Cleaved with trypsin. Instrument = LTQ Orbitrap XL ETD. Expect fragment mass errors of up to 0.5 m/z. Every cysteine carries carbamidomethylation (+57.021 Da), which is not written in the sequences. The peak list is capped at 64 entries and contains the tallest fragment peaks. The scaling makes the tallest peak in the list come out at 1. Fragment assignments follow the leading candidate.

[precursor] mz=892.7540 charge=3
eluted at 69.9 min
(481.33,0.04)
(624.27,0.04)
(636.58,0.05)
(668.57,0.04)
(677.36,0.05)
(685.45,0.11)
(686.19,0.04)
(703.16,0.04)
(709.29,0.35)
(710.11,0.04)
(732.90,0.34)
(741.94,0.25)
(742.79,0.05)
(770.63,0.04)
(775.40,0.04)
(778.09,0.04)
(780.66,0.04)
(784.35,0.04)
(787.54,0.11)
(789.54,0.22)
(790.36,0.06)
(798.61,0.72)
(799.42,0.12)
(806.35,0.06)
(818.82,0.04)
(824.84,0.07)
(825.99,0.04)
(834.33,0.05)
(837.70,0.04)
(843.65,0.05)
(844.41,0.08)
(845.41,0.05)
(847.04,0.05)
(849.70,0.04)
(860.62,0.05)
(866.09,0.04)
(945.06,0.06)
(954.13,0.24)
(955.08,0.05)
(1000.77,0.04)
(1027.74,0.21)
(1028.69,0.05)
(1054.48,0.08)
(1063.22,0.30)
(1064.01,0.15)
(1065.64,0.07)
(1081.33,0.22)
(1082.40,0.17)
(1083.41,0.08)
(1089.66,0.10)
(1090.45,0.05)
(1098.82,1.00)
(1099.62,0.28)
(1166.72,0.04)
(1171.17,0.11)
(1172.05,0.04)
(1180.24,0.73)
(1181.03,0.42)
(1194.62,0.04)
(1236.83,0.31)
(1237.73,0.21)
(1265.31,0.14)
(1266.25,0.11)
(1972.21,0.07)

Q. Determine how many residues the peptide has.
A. 23 residues long.

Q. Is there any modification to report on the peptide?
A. None.

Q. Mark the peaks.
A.
481.33,y4
1081.33,y10
1194.62,y11 +L
677.36,b11^2+
741.94,b12^2+ +E
798.61,b13^2+ +L
847.04,b14^2+ +P
954.13,b16^2+ +VD
1027.74,b17^2+ +F
685.45,b17^3+
1063.22,b18^2+ +A
709.29,b18^3+
1098.82,b19^2+ +A
1180.24,b20^2+ +Y
1236.83,b21^2+ +L
789.54,b13-H2O^2+
945.06,b16-H2O^2+
1089.66,b19-H2O^2+
1171.17,b20-H2O^2+
732.90,b19^3+ or b12-H2O^2+
1265.31,b22^2+ or y22-H2O^2+
1082.40,y10 isotope

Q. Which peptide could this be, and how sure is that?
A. EIESHYHTQIDELPVDFAAYLGE
Confidence: 99%

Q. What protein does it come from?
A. Probable eukaryotic initiation factor 4A (Tc00.1047053511585.190, Q4E162), residues 382 to 404 (not unique: other genes encoding it, 1).